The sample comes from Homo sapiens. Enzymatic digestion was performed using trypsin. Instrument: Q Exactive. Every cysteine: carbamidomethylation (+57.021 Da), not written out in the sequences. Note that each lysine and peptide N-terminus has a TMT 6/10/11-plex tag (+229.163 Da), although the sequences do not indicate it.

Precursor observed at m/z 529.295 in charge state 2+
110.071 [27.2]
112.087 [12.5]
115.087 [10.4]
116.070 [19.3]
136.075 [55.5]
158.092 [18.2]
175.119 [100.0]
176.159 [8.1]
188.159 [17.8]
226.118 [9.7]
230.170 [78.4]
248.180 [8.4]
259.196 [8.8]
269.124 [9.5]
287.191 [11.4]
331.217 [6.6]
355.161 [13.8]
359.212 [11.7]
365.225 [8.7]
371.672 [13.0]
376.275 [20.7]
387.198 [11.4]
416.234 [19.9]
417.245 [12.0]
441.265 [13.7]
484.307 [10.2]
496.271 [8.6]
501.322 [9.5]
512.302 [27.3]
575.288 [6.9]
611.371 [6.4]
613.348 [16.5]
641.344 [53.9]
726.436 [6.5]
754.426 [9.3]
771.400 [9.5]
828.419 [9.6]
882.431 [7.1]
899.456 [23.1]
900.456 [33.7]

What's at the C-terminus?
Arginine (R).

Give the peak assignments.
175.119 [y1]; 417.245 [y3]; 771.400 [y7]; 287.191 [b1]; 441.265 [b3]; 512.302 [b4]; 641.344 [b5]; 754.426 [b6]; 158.092 [y1-17]; 259.196 [a1]; 484.307 [a4]; 613.348 [a5]; 726.436 [a6]; 226.118 [internal PGA]; 355.161 [internal PGAE]; 112.087 [imm. R-17]; 230.170 [cleaved tag]

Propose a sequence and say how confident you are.
GPGAELER [very strong]